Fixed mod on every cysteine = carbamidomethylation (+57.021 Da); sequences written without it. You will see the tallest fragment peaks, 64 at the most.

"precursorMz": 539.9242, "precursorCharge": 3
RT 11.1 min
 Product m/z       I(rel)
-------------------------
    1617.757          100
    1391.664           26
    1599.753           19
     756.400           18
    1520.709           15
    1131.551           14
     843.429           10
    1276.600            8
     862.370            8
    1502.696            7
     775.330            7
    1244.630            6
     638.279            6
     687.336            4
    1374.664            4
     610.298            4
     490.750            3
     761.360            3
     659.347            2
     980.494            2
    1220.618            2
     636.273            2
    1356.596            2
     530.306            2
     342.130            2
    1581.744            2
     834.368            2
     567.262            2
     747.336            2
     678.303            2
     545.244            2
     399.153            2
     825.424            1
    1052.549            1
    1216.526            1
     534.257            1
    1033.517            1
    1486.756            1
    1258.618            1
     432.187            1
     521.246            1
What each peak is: 530.306 y4, 659.347 y5, 756.400 y6, 843.429 y7, 980.494 y8, 490.750 y8^2, 1391.664 y13, 1520.709 y14, 342.130 b3, 399.153 b4, 638.279 b7, 775.330 b8, 862.370 b9, 1216.526 b12, 825.424 y7-H2O, 1033.517 y9-H2O, 687.336 y13-H2O^2, 1502.696 y14-H2O, 1617.757 precursor
Possible peptides:
  PEDGPAAHSPEQVQR	99%
Mods: none
Monoisotopic mass: 1616.7543 Da
Precursor mass error: -2.2 ppm
Backbone bonds with an ion: 10 of 14
From protein: 2-oxoglutarate dehydrogenase-like, mitochondrial (Ogdhl, E9Q7L0)
Species: Mus musculus
Order not fixed by the main ion series: P5-A7, V13-R15

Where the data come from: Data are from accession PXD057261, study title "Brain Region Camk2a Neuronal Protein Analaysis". Taxon: Mus musculus. The sample: extract: BONCAT-labelled protein enrichment (DBCO beads). Enzyme: trypsin. The mass spectrometer was timsTOF Pro.